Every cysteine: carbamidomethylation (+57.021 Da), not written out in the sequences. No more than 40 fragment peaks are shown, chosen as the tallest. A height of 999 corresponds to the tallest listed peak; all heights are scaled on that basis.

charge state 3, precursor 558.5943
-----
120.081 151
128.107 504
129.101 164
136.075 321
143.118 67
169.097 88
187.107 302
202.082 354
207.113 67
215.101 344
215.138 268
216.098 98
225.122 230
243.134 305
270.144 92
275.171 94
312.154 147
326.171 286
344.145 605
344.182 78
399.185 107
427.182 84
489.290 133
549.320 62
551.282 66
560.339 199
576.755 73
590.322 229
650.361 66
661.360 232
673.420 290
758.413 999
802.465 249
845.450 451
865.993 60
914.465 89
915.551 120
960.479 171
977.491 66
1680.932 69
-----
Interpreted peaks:
  136.075 immonium Y
  129.101 y1-H2O
  216.098 b2
  914.465 y8
  650.361 y6
  551.282 y5
Call: NTAADGTETYVM(ox)GLSK
ID confidence: 90%
Close rivals: none in contention
Mods: oxidation on M12; Share of listed intensity explained: 10%; Bonds covered: 4 of 15; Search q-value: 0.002; Order not fixed by the main ion series: N1-T2, A3-E8, T9-Y10, M12-K16

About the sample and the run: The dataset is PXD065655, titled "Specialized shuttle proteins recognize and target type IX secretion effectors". The sample material stems from Flavobacterium johnsoniae. The sample: strain: CJ1827 (streptomycin-resistant derivative of ATCC 17061); material: cell lysate; medium: Casitone Yeast Extract (CYE); extract: anti-GFP co-immunoprecipitation after DSSO cross-linking. The protein sample was treated with trypsin for digestion. The mass spectrometer was Q Exactive Plus. Charge deconvolution was applied to those fragments whose charge was readable.